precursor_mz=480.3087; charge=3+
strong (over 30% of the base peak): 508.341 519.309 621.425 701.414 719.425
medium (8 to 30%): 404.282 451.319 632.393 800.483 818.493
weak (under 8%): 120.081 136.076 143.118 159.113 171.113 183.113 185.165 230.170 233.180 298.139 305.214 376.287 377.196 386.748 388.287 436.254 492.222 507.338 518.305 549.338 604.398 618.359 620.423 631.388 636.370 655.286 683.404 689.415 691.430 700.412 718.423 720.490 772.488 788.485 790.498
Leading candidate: [TMTpro]-VDLSVLGK[TMTpro]
Chance of being right: 0.99
PTMs: a TMTpro tag on the N-terminus and a TMTpro tag on K8
Monoisotopic mass: 1437.9052 Da
Precursor mass error: -0.7 ppm
Matched intensity: 89%
Species: Rattus norvegicus
Order taken from the database: none
Explained peaks: 143.118 (int LG-CO), 171.113 (int LG), 305.214 (intact tag), 376.287 (a1), 404.282 (b1), 451.319 (y1), 508.341 (y2), 519.309 (b2), 604.398 (a3), 621.425 (y3), 632.393 (b3), 691.430 (a4), 701.414 (b4-H2O), 719.425 (b4), 720.490 (y4), 790.498 (y5-NH3), 800.483 (b5-H2O), 818.493 (b5)

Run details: Material from Rattus norvegicus was analysed. Sample details: material: hippocampus; time: young adult (8 weeks old at start); tmt mix: ethanol gavage and water gavage rats; fraction: 14. The enzyme used for digestion was trypsin. What were the spectra measured on? Q Exactive HF.